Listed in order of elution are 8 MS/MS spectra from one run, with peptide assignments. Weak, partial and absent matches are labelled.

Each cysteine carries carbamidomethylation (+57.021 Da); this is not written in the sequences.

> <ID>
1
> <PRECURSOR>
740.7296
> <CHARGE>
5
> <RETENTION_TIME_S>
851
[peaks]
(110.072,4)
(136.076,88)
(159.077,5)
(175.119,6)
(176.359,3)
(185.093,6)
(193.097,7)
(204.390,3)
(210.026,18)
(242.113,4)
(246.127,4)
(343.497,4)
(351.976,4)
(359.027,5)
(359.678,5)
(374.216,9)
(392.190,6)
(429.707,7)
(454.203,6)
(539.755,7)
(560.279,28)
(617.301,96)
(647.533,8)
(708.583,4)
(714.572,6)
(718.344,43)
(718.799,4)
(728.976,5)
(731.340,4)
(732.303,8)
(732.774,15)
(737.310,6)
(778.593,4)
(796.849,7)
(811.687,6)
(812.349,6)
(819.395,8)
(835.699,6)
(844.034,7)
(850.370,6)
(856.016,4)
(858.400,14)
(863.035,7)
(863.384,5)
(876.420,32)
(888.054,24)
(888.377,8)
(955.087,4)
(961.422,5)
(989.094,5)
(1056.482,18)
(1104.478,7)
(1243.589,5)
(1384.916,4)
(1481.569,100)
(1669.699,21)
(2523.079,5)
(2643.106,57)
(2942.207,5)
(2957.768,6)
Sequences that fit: {"NPNQTGQASTN[+0.9840]GAHHAGYAGHGTGSGATGYGTTGGEAQR": "40%", "NPNQTGQ[+0.9840]ASTNGAHHAGYAGHGTGSGATGYGTTGGEAQR": "10%", "N[+0.9840]PNQTGQASTNGAHHAGYAGHGTGSGATGYGTTGGEAQR": "5%", "anything else": "45%"}
Marked peaks (first sequence): immonium H 110.072, immonium Y 136.076, int(TG) 159.077, y1 175.119, y7++ 359.678, y3 374.216, y9-H2O++ 429.707, b4 454.203, y11-H2O++ 539.755, y5 560.279, y6 617.301, y7 718.344, y8 819.395, y9-H2O 858.400, y9 876.420, b29-H2O 2643.106

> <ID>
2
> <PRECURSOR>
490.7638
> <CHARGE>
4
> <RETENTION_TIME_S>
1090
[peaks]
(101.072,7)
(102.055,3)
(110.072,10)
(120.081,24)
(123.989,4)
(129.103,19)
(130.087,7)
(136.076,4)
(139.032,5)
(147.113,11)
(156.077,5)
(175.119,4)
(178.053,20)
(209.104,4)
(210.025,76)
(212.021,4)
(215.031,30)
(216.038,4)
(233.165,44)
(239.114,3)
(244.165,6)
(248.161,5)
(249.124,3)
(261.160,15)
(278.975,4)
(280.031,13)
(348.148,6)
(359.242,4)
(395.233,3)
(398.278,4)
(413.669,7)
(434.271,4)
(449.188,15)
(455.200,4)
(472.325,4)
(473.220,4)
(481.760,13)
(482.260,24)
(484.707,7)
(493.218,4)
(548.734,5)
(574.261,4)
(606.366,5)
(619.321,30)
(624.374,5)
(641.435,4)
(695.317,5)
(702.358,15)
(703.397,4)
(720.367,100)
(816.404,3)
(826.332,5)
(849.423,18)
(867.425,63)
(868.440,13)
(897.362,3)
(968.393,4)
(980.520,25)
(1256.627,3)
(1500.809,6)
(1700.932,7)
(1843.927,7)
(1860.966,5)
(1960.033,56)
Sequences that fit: {"VCSIADRHHAQNVILAR": "80%", "anything else": "20%"}
Marked peaks: immonium Q 101.072, immonium H 110.072, y1 175.119, y3 359.242, y4 472.325, prec++ 980.520, y13 1500.809, y15 1700.932, y16-NH3 1843.927, y16 1860.966, prec 1960.033

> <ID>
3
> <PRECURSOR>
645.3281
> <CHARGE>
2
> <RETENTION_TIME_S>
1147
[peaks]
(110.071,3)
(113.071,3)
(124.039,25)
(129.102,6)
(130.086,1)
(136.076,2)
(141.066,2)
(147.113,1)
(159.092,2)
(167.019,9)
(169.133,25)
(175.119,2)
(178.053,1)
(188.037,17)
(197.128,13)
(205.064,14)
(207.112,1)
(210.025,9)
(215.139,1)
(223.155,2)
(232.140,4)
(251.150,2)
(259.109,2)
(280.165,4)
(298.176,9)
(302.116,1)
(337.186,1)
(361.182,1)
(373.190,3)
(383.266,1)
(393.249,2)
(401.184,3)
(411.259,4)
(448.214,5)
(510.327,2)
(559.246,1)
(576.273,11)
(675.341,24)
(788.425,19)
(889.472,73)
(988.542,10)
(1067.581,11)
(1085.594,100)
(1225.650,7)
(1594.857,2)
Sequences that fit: {"GM[+15.9949]PVTIVQSEGR": "99%"}
Elemental formula: C53H92N16O19S | Calculated mass: 1288.6445 Da | Precursor mass error: -2.2 ppm | Protein: Cyst specific protein CSP 21, putative (ACA1_075240, L8HFK9) | Protein positions: 159-170 | Order not shown by the fragments: G1-M2
Marked peaks: b2-CH4SO 141.066, int(PV-CO) 169.133, y1 175.119, int(PV) 197.128, b2 205.064, int(TI) 215.139, y2 232.140, int(PVT-H2O) 280.165, int(PVT) 298.176, b3 302.116, b4-CH4SO 337.186, y3 361.182, a4 373.190, b4 401.184, int(PVTI) 411.259, y4 448.214, int(PVTIV) 510.327, y5-NH3 559.246, y5 576.273, y6 675.341, y7 788.425, y8 889.472, y9 988.542, y10-H2O 1067.581, y10 1085.594

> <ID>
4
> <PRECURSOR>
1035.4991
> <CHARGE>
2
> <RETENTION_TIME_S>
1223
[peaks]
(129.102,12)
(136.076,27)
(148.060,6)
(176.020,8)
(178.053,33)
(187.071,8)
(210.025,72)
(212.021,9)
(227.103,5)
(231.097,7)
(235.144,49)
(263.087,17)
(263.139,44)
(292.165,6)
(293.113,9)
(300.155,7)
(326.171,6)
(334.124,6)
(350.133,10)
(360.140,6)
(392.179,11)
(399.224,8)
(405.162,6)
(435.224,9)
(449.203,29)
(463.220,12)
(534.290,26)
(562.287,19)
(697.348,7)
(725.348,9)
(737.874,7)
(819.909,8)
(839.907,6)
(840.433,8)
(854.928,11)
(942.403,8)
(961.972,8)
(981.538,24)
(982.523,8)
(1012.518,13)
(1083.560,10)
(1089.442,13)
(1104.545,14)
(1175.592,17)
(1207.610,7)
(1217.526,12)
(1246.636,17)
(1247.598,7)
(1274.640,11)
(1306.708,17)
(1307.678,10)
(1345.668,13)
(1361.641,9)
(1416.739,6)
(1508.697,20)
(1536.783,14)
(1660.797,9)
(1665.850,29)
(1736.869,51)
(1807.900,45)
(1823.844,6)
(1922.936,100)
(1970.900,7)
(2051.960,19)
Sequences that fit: {"VYEGIYKKPEVTEEAADQ[+0.9840]": "99%"}
Elemental formula: C92H140N20O34 | Calculated mass: 2068.9841 Da | Precursor mass error: -0.2 ppm | Protein: Ribosomal protein L4/L1 family (ACA1_288360, L8HIT8) | Protein positions: 369-386 | Order not shown by the fragments: P9-V11, T12-E13
Marked peaks: immonium Y 136.076, y1 148.060, int(EG) 187.071, int(PE) 227.103, int(TE) 231.097, a2 235.144, y2 263.087, b2 263.139, int(YK) 292.165, int(YE) 293.113, int(EGI) 300.155, int(PEV) 326.171, y3 334.124, int(YEG) 350.133, int(TEE) 360.140, b3 392.179, y4 405.162, b4 449.203, int(YEGI) 463.220, a5 534.290, b5 562.287, b6 725.348, y15++ 839.907, b17++ 961.972, b8 981.538, y10 1089.442, b11 1306.708, y13 1508.697, b13 1536.783, y15-H2O 1660.797, b14 1665.850, b15 1736.869, b16 1807.900, b17 1922.936, y17 1970.900

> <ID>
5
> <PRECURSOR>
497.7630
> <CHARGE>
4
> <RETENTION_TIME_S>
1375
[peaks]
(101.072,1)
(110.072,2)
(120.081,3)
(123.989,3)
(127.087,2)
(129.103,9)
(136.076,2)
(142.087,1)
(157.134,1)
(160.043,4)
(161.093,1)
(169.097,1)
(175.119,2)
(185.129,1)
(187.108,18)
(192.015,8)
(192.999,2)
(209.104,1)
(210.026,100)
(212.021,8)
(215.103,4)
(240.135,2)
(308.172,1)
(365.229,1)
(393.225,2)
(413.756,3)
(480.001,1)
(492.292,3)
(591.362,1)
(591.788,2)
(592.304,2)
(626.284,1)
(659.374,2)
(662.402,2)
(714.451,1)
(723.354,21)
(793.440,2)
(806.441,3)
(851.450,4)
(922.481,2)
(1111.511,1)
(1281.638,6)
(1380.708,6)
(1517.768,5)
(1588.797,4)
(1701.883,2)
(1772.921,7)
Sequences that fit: {"DVALAHVVAMEKPEAGGHR as its M+1 isotope": "99%"}
Elemental formula: C85H139N27O26S | Calculated mass: 1986.0105 Da | Protein: NAD dependent epimerase/dehydratase family protein (ACA1_141530, L8HAB8) | Protein positions: 234-252 | Order not shown by the fragments: D1-V2, A9-E11, P13-H18
Marked peaks: immonium H 110.072, y1 175.119, a2 187.108, b2 215.103, int(AHV) 308.172, int(ALAH) 393.225, y11++ 591.788, y7 723.354, y8 851.450, y12 1281.638, y13 1380.708, y14 1517.768, y15 1588.797, y16 1701.883, y17 1772.921

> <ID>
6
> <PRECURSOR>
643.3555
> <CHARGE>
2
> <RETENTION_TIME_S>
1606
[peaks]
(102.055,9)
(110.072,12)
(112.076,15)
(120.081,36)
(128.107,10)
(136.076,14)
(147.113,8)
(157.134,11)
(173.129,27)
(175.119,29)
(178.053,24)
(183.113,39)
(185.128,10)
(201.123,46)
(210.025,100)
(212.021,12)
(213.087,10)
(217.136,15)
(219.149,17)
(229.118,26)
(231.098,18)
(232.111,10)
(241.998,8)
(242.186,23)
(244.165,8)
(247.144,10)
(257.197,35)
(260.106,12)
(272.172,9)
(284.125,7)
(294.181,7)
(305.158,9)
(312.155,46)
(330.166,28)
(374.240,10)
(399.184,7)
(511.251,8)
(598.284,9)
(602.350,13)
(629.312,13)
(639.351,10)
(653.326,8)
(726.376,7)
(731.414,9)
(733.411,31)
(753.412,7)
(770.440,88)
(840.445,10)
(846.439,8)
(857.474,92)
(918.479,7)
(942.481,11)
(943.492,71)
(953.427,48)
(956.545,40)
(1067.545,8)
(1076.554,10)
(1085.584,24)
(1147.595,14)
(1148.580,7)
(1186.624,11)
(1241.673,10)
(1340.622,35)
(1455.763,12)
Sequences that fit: unassigned

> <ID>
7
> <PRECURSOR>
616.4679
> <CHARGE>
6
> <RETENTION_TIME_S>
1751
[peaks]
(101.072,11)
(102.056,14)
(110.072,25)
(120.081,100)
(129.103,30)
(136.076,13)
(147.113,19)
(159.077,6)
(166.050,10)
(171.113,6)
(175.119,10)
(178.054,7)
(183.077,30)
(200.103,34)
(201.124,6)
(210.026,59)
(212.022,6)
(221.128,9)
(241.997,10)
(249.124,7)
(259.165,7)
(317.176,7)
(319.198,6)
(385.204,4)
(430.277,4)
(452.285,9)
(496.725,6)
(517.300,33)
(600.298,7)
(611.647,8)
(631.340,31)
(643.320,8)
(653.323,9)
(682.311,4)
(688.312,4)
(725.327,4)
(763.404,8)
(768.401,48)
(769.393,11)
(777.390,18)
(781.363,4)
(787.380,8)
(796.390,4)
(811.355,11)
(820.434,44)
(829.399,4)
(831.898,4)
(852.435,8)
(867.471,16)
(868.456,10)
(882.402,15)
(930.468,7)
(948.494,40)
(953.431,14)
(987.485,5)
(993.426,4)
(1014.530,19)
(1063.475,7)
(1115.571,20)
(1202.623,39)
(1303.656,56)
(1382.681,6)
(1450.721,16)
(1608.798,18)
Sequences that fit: {"AQTGASHDLEAAFEYKHEVGTFTSTFVHNPTTAK as its M+1 isotope": "90%"}
Elemental formula: C164H242N44O54 | Calculated mass: 3691.7543 Da | Protein: Eukaryotic porin protein (ACA1_105930, L8GMR7) | Protein positions: 122-155 | Order not shown by the fragments: A1-Q2, T3-K16, H17-V19, G20-T21, P30-T31, T32-A33
Marked peaks: immonium Q 101.072, immonium E 102.056, immonium H 110.072, immonium F 120.081, y1-H2O 129.103, immonium Y 136.076, y1 147.113, int(TG) 159.077, b2-NH3 183.077, b2 200.103, y2-NH3 201.124, int(TF-CO) 221.128, int(TF) 249.124, y3 319.198, b10-H2O++ 496.725, y5 517.300, y6 631.340, y12-H2O++ 643.320, y7 768.401, y15-NH3++ 796.390, y8 867.471, y18++ 987.485, b10-NH3 993.426, y9 1014.530, b11-H2O 1063.475, y10 1115.571, y11 1202.623, y12 1303.656, y13 1450.721, y15 1608.798

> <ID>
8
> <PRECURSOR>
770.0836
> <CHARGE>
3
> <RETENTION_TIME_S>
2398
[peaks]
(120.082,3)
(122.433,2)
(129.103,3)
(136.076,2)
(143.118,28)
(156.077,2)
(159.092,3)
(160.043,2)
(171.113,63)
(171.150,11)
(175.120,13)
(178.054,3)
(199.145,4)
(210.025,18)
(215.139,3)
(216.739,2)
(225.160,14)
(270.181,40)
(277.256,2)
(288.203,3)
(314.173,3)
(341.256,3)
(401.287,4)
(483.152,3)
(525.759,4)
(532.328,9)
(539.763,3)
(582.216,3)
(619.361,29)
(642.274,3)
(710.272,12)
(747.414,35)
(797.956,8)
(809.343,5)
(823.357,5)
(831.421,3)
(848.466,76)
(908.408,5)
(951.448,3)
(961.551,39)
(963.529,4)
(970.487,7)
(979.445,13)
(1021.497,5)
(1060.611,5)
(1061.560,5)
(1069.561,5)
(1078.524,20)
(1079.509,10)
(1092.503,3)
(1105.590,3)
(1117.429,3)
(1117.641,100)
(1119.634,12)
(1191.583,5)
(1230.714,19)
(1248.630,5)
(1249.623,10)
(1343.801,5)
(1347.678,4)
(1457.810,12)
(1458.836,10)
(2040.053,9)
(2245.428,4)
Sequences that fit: {"VAVVDDNHN[+0.9840]LIGVLTQSMLLR": "50%", "VAVVDDN[+0.9840]HNLIGVLTQSMLLR": "45%"}
The peaks do not settle the modification site.
Protein: CBS domain containing protein (ACA1_077280, L8GM13) | Protein positions: 143-163
Marked peaks (first sequence): a2 143.118, b2 171.113, int(VV-CO) 171.150, y1 175.120, int(VV) 199.145, int(LT) 215.139, b3 270.181, y2 288.203, int(VVD) 314.173, y3 401.287, y4 532.328, b10++ 539.763, y5 619.361, y6 747.414, y7 848.466, y8 961.551, y17++ 970.487, y9 1060.611, y19++ 1069.561, b10 1078.524, y10 1117.641, b11 1191.583, y11 1230.714, b12 1248.630, y12 1343.801, b13 1347.678, y13 1458.836

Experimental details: The sample under study is from Acanthamoeba castellanii str. Neff. Sample conditions: strain: Neff; material: purified mature cyst walls. The digest was prepared with trypsin.